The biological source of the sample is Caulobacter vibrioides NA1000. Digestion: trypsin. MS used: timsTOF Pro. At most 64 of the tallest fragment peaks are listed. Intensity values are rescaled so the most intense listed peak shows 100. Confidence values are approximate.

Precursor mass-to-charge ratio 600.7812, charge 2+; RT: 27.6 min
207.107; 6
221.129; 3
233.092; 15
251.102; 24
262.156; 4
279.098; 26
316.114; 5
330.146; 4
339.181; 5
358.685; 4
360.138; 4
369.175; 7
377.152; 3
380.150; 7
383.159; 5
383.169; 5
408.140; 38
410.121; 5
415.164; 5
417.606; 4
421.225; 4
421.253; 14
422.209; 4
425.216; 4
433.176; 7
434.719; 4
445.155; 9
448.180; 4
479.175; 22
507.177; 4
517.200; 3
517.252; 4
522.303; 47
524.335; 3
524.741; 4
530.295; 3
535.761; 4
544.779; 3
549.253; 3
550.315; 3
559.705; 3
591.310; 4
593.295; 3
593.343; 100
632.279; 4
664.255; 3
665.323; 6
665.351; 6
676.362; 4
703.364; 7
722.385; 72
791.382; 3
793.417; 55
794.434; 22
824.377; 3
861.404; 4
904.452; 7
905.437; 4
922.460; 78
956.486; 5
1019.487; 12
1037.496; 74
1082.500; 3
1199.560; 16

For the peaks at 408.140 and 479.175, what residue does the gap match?
Gap 71.035: alanine (A), residue mass 71.037.

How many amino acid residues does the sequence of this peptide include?
10 residues long.

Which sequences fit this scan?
{"YDEAEATFVR": "99%"}

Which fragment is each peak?
y3 +FVR: 421.253
y4 +T: 522.303
y5 +A: 593.343
y6 +E: 722.385
y7 +A: 793.417
y8 +E: 922.460
y9 +D: 1037.496
b2 +YD: 279.098
b3 +E: 408.140
b4 +A: 479.175
y8-H2O: 904.452
y8-NH3: 905.437
y9-H2O: 1019.487
a2: 251.102
a3: 380.150
internal DEA: 316.114
internal DEAE: 445.155

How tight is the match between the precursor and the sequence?
Using the theoretical m/z of 600.7802, one obtains an error of +1.6 ppm.

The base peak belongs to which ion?
The peak at m/z 593.343 comes from y5, that is, the last 5 residues (ATFVR), charge 1+.

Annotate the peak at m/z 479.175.
The peak at m/z 479.175 is the ion b4, which here means the first 4 residues (YDEA), charge 1+.